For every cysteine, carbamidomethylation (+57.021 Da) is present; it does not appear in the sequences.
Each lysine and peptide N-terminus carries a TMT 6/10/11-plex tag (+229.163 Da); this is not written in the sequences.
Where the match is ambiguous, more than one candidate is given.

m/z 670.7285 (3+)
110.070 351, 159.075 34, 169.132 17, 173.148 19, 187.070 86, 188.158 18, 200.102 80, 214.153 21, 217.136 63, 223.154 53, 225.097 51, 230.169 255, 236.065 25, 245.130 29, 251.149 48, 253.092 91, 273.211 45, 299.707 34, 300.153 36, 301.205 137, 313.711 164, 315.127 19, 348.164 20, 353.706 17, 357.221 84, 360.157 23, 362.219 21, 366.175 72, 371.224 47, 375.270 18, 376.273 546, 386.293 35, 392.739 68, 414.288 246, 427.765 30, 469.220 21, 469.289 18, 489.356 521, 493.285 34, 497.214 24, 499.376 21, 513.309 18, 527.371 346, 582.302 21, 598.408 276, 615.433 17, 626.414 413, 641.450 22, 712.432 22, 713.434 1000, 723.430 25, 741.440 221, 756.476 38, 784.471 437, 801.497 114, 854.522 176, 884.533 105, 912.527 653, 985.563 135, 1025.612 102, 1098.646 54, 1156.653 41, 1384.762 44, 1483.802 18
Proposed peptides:
1. ALLADAQIMLDHLK (leaning, 65%)
2. ALLADAQLMLDHLK (doubtful, 30%)
Neutral mass: 2009.164 Da
Fragment matches (best match): 110.070 [immonium H]; 159.075 [internal AD-CO]; 187.070 [internal AD]; 200.102 [internal AQ]; 217.136 [internal IM-CO]; 223.154 [internal HL-CO]; 225.097 [internal DH-CO]; 230.169 [tag ion]; 245.130 [internal IM]; 251.149 [internal HL]; 253.092 [internal DH]; 273.211 [a1]; 300.153 [internal LAD]; 301.205 [b1]; 313.711 [y3²⁺]; 315.127 [internal DAQ]; 360.157 [internal MLD]; 362.219 [y4-H2O²⁺]; 366.175 [internal LDH]; 371.224 [y4²⁺]; 376.273 [y1]; 386.293 [a2]; 414.288 [b2]; 427.765 [y5²⁺]; 489.356 [y2]; 493.285 [y6²⁺]; 497.214 [internal MLDH]; 499.376 [a3]; 527.371 [b3]; 598.408 [b4]; 626.414 [y3]; 713.434 [b5]; 723.430 [y4-H2O]; 741.440 [y4]; 756.476 [a6]; 784.471 [b6]; 854.522 [y5]; 884.533 [a7]; 912.527 [b7]; 985.563 [y6]; 1025.612 [b8]; 1098.646 [y7]; 1156.653 [b9]; 1384.762 [b11]; 1483.802 [y11]

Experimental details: The protein sample was treated with trypsin for digestion. Precursors were fragmented using HCD.